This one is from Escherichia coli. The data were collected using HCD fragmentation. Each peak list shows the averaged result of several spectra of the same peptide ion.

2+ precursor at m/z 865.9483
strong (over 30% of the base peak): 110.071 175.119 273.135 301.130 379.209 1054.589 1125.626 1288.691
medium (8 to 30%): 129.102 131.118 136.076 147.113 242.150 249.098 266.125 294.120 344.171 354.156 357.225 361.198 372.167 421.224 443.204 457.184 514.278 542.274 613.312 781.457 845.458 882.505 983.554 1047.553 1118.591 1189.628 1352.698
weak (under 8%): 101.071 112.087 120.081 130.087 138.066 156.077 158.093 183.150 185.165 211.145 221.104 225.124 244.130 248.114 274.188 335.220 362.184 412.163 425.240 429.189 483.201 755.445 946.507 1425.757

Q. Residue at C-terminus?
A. Arginine, written R.

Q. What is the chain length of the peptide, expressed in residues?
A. A total of 15 residues.

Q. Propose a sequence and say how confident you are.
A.
#1 LQHYAATTPIVDM(+15.99)VR (0.99)

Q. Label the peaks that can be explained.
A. 101.071 (imm Q), 110.071 (imm H), 112.087 (imm R-NH3), 136.076 (imm Y), 158.093 (y1-NH3+), 175.119 (y1+), 183.150 (PI-CO internal), 211.145 (PI internal), 225.124 (b2-NH3+), 242.150 (b2+), 244.130 (AAT internal), 266.125 (QH internal), 273.135 (HY-CO internal), 274.188 (y2+), 301.130 (HY internal), 357.225 (y3-CH4SO+), 361.198 (b3-H2O+), 362.184 (b3-NH3+), 372.167 (HYA internal), 379.209 (b3+), 421.224 (y3+), 425.240 (PIVD internal), 429.189 (QHY internal), 443.204 (HYAA internal), 514.278 (a4+), 542.274 (b4+), 613.312 (b5+), 781.457 (y7-CH4SO+), 845.458 (y7+), 882.505 (y8-CH4SO+), 946.507 (y8+), 983.554 (y9-CH4SO+), 1047.553 (y9+), 1054.589 (y10-CH4SO+), 1118.591 (y10+), 1125.626 (y11-CH4SO+), 1189.628 (y11+), 1288.691 (y12-CH4SO+), 1352.698 (y12+), 1425.757 (y13-CH4SO+)

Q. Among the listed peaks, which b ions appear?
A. b2, b3, b4 and b5.

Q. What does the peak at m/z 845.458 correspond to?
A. It is y7+ at m/z 845.458: the last 7 residues (PIVDMVR), charge 1+.

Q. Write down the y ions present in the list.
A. y1, y2, y3, y7, y8, y9, y10, y11 and y12.

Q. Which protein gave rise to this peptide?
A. Sulfite reductase [NADPH] flavoprotein alpha-component (cysJ, P38038), residues 351 to 365.